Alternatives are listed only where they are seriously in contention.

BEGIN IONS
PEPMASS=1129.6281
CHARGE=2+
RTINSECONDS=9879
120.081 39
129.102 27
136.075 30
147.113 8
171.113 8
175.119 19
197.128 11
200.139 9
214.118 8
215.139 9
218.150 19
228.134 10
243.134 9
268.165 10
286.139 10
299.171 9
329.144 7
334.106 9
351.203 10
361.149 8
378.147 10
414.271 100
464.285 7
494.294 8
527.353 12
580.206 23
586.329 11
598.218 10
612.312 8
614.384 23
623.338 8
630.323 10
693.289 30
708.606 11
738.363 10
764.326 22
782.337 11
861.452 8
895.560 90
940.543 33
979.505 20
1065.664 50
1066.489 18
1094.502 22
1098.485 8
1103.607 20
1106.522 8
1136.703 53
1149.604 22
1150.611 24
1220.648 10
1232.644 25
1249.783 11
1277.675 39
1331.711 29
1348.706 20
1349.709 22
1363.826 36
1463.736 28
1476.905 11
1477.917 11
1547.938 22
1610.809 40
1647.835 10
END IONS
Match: SDMYTIAINLAGLPALSLPVAK
Confidence in the match: 99%
Modifications: none
Formula: C103H172N24O30S
Error: +1.1 ppm
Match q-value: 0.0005
Peaks accounted for:
ion	m/z
y(1) +K	147.113
y(2) +A	218.150
y(4) +PV	414.271
y(5) +L	527.353
y(6) +S	614.384
y(9) +PAL	895.560
y(11) +GL	1065.664
y(12) +A	1136.703
y(13) +L	1249.783
y(14) +N	1363.826
y(15) +I	1476.905
y(16) +A	1547.938
b(3) +SDM	334.106
b(5) +YT	598.218
b(7) +IA	782.337
y(1)-H2O	129.102
y(2)-H2O	200.139
b(5)-H2O	580.206
b(6)-H2O	693.289
b(7)-H2O	764.326
internal GL	171.113
internal PV	197.128
internal TI	215.139
internal IN	228.134
internal GLP	268.165
internal AIN	299.171
imm(Y)	136.075
y(15) isotope	1477.917

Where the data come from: Recorded for this sample: organism: microbial mat metagenome (Epsilon- and Gammaproteobacteria); material: filamentous microbial biofilm; setting: shallow-water marine gas vent, about 3 m depth; extract: total protein, Laemmli buffer and urea, in-gel trypsin digest; method: label-free nanoLC-MS/MS, C18, Q Exactive HF, data-dependent acquisition. Cleavage enzyme: trypsin.